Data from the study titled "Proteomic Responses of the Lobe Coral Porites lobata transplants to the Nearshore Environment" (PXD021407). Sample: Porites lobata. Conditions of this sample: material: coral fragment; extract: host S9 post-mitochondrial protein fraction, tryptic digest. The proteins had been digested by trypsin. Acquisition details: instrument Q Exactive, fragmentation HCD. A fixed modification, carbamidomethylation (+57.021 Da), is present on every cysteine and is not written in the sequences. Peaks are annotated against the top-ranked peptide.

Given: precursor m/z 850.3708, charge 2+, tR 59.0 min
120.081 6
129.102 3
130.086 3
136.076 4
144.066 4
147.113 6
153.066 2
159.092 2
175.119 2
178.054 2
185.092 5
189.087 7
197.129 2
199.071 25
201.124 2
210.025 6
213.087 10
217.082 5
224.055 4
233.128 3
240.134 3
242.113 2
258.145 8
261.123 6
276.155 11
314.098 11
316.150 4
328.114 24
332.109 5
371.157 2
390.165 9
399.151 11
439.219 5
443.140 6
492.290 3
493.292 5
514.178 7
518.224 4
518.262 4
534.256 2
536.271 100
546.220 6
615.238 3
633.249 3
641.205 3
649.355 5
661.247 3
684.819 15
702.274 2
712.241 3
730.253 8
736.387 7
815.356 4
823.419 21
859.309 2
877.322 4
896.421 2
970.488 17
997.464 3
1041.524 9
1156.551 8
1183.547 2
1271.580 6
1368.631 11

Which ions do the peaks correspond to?
m/z 536.27: y4+
m/z 199.07: b2-H2O+
m/z 328.11: internal DPD
m/z 823.42: y7+
m/z 970.49: y8+
m/z 684.82: y12++
m/z 314.10: b3-H2O+
m/z 399.15: internal PDDA
m/z 1368.63: y12+
m/z 276.16: y2+
m/z 213.09: internal DP
m/z 390.17: internal PYE
m/z 1041.52: y9+
m/z 258.15: y2-H2O+
m/z 1156.55: y10+
m/z 730.25: b7+
m/z 189.09: a2+
m/z 736.39: y6+
m/z 261.12: internal PY
m/z 147.11: y1+
m/z 120.08: F immonium
m/z 546.22: internal PDDAF
m/z 1271.58: y11+
m/z 443.14: internal DPDD
m/z 185.09: internal DP-CO
m/z 217.08: b2+
m/z 439.22: y3+
m/z 649.36: y5+
m/z 332.11: b3+
m/z 877.32: b8+
m/z 136.08: Y immonium
m/z 518.26: y4-H2O+
m/z 633.25: internal PDDAFS
m/z 233.13: internal PY-CO
m/z 130.09: y1-NH3+
m/z 712.24: b7-H2O+
m/z 641.21: b6-H2O+
m/z 129.10: y1-H2O+
m/z 859.31: b8-H2O+
m/z 201.12: internal SI

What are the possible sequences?
DTDPDDAFSSIPYEK
Confidence in the match: almost certain

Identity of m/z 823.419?
Ion: y7+. m/z: 823.419. Corresponds to the last 7 residues (SSIPYEK), charge 1+.

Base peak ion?
At m/z 536.271 the ion is y4+, which denotes the last 4 residues (PYEK), charge 1+.

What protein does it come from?
Peptidase M1 leukotriene A4 hydrolase/aminopeptidase C-terminal domain-containing protein (PLOB_00014538, A0ABN8R7U0), residues 417 to 431.